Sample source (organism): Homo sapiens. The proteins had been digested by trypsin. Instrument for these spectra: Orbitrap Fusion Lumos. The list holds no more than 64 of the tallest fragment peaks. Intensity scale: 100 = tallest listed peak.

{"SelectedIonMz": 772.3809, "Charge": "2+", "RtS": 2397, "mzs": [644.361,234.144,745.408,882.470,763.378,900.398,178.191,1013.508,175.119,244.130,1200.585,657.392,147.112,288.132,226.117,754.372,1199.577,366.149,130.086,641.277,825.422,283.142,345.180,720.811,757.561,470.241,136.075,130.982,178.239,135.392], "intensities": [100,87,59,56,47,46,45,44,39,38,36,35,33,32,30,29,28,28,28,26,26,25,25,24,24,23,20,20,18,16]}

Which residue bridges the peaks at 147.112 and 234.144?
Here the gap is 87.032, a match for serine (S) with its residue mass of 87.032.

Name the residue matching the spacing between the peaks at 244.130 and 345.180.
It works out to 101.050, which fits threonine (T) (residue mass 101.048).

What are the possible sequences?
1. DKTWMHTPEALSK - high, 99%

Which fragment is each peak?
130.086: y1-NH3, 147.112: y1, 226.117: b2-H2O, 234.144: y2, 244.130: b2, 288.132: internal TW, 345.180: b3, 644.361: y6, 745.408: y7, 763.378: precursor-H2O^2, 882.470: y8, 900.398: b7, 1013.508: y9, 1199.577: y10, 1200.585: y10 13C